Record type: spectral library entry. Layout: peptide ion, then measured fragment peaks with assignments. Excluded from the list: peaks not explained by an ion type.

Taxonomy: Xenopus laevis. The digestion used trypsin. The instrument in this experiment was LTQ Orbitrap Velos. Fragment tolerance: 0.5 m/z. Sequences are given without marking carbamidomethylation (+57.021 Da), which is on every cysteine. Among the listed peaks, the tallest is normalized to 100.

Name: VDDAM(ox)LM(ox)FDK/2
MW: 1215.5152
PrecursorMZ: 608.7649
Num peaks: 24
215.0 6 b2
262.3 4 y2
330.2 6 b3
409.0 13 y3
410.2 3 y3 isotope
501.8 40 y8++
559.3 25 y9++
599.9 100 parent-H2O++
661.3 5 b6
669.3 15 y5
670.3 5 y5 isotope
790.3 4 b7-H2O
808.3 5 b7
816.3 15 y6
817.4 9 y6 isotope
887.4 11 y7
888.4 4 y7 isotope
937.4 2 b8-H2O
955.4 2 b8
1002.3 27 y8
1003.3 21 y8 isotope
1070.3 7 b9
1071.5 5 b9 isotope
1117.4 5 y9
Confidence in the match: high